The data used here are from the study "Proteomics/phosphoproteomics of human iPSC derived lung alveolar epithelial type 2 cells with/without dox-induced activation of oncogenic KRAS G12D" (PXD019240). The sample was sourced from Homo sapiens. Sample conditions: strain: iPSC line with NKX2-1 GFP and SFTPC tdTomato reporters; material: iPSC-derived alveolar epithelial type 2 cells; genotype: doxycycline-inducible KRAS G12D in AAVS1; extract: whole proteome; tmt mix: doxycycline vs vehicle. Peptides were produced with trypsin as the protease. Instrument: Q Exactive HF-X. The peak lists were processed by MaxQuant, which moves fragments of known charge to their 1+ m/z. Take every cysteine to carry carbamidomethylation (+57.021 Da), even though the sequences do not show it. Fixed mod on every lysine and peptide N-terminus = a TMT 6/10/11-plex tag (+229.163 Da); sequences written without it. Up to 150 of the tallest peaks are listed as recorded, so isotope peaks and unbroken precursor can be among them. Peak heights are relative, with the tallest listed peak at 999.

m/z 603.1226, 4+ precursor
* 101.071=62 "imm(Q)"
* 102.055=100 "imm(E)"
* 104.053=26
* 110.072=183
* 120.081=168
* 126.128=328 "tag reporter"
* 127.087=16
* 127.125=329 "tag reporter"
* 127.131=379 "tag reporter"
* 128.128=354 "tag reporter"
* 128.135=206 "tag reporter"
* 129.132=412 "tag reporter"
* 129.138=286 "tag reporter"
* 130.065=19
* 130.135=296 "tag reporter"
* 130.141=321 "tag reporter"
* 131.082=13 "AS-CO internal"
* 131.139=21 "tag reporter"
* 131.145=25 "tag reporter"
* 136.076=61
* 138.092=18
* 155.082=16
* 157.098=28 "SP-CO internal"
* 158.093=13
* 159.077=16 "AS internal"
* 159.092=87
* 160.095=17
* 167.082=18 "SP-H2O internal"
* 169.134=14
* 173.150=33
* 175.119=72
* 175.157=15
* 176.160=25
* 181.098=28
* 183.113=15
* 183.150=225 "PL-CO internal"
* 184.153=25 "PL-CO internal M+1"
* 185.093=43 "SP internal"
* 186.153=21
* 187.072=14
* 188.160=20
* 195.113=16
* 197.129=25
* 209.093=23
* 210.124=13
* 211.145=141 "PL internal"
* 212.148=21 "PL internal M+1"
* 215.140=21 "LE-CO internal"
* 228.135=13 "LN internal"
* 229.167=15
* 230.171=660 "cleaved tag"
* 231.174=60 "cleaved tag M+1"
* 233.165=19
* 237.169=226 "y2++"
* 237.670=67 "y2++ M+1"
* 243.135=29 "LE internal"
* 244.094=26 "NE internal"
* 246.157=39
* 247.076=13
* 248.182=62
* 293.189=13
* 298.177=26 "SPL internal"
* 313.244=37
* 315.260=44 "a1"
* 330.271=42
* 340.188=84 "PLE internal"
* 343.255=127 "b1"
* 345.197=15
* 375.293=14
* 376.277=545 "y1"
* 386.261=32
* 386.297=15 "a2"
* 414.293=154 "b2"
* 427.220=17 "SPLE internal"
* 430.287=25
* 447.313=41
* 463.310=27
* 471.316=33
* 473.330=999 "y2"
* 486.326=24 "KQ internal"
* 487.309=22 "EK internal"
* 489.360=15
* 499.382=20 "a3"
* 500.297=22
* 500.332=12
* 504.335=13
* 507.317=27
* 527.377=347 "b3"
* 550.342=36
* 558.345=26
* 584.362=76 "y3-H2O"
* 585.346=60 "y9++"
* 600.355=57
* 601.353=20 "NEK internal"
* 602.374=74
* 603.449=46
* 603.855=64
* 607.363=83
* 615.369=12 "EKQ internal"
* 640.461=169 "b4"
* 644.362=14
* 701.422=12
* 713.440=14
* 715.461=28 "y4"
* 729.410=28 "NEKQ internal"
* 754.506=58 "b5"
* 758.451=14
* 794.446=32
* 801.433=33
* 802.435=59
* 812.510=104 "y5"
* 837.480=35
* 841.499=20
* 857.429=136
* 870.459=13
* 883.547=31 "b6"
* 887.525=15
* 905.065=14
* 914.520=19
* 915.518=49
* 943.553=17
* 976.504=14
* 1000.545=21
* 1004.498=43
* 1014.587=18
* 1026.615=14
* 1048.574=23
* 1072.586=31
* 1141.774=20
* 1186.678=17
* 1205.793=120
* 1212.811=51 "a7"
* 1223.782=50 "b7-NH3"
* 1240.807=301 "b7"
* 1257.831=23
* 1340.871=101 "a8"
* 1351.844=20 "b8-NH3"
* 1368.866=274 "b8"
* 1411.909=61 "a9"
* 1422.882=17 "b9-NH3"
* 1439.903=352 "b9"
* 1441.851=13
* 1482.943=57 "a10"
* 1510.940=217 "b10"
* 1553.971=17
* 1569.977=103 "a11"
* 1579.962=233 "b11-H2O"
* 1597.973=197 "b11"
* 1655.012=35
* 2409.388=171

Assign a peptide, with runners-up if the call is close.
{"LALLNEKQAASPLEPK": "99%"}